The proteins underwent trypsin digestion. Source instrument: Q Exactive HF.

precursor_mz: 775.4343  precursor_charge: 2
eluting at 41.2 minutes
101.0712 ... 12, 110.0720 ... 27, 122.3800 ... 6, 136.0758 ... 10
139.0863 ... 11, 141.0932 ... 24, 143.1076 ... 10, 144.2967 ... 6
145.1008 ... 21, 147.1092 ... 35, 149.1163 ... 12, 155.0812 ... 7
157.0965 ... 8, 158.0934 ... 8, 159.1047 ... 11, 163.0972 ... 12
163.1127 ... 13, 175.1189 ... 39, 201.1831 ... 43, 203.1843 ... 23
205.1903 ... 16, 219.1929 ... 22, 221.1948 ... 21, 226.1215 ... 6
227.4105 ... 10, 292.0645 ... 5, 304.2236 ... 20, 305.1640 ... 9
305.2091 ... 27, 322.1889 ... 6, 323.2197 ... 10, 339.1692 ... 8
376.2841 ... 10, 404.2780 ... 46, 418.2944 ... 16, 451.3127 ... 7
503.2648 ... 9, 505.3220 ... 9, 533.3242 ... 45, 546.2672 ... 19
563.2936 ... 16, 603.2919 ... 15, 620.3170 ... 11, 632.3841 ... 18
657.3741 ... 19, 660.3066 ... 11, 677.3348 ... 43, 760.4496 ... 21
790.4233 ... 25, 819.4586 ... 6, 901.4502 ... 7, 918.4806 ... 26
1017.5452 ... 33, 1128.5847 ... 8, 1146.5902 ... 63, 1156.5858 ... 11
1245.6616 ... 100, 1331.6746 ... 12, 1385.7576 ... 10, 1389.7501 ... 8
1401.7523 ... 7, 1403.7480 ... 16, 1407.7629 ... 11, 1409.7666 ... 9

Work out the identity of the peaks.
101.0712 = Imm-Q; 155.0812 = int. GP; 158.0934 = y1-17; 175.1189 = y1; 305.1640 = y2-17; 322.1889 = y2; 339.1692 = y7^2; 376.2841 = a1; 404.2780 = b1; 505.3220 = a2; 533.3242 = b2; 546.2672 = y5-17; 563.2936 = y5; 603.2919 = y6-17; 620.3170 = y6; 632.3841 = b3; 660.3066 = y7-17; 677.3348 = y7; 760.4496 = b4; 790.4233 = y8; 901.4502 = y9-17; 918.4806 = y9; 1017.5452 = y10; 1128.5847 = y11-18; 1146.5902 = y11

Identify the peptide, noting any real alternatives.
1) [+304.2054]-VEVQIGGPGSFR, 99%

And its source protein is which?
Lysyl oxidase homolog (A0A8C2R5B9), residues 429 to 440; the same sequence is also encoded elsewhere (other genes: 2).

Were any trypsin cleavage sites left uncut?
None.